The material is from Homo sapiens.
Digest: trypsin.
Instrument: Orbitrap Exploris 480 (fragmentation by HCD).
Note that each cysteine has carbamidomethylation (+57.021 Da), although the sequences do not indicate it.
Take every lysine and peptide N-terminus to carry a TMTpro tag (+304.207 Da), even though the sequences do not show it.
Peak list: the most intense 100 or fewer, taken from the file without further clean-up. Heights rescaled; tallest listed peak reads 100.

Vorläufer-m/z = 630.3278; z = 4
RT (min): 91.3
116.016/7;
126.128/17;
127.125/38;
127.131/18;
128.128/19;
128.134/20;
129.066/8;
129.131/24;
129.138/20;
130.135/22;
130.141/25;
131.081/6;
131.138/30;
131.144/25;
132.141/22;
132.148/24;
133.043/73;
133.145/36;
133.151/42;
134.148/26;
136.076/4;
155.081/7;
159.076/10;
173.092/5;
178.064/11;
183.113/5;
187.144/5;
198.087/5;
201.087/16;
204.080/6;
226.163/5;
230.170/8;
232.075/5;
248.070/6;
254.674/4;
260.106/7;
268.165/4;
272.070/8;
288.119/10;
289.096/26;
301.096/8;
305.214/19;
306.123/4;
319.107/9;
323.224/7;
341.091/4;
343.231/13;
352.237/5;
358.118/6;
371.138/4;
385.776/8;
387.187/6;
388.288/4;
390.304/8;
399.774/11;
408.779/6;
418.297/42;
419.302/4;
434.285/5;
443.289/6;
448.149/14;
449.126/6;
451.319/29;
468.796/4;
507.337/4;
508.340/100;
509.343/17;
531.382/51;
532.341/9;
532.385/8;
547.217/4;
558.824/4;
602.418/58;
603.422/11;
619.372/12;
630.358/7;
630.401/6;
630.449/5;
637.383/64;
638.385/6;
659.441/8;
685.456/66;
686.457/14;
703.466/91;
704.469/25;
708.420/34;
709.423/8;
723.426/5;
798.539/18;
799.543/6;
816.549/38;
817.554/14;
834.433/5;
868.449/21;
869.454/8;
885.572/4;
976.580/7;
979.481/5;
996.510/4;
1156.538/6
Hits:
- LLATLCSAEVCQCAEGK	very strong
Molecular formula: C93[13C]14H182N24[15N]4O34S3
Precursor mass error: -2.6 ppm
Observed mass: 2517.282 Da
Stretches of unproven order: S7-V10
Peak identities: reporter ion at 126.128, reporter ion at 127.125, reporter ion at 127.131, reporter ion at 128.128, reporter ion at 128.134, reporter ion at 129.131, reporter ion at 129.138, reporter ion at 130.135, reporter ion at 130.141, SA-CO internal at 131.081, reporter ion at 131.138, reporter ion at 131.144, reporter ion at 132.141, reporter ion at 132.148, imm(C(cam)) at 133.043, reporter ion at 133.145, reporter ion at 133.151, reporter ion at 134.148, AT-H2O internal at 155.081, SA internal at 159.076, AT internal at 173.092, AE internal at 201.087, CA-CO internal at 204.080, y1(2+) at 226.163, CA internal at 232.075, CS internal at 248.070, y2(2+) at 254.674, VC internal at 260.106, SAE internal at 288.119, CQ internal at 289.096, CSA-H2O internal at 301.096, whole tag at 305.214, CSA internal at 319.107, SAEV internal at 387.187, a1 at 390.304, b1 at 418.297, b1 iso1 at 419.302, CSAE internal at 448.149, CQC internal at 449.126, y1 at 451.319, y2 at 508.340, y2 iso1 at 509.343, b2 at 531.382, b2 iso1 at 532.385, b3 at 602.418, b3 iso1 at 603.422, y3-H2O at 619.372, y3 at 637.383, y3 iso1 at 638.385, b4-H2O at 685.456, b4-H2O iso1 at 686.457, b4 at 703.466, b4 iso1 at 704.469, y4 at 708.420, y4 iso1 at 709.423, b5-H2O at 798.539, b5-H2O iso1 at 799.543, b5 at 816.549, b5 iso1 at 817.554, y5 at 868.449, y5 iso1 at 869.454, b6 at 976.580, y6-NH3 at 979.481, y6 at 996.510, y7 at 1156.538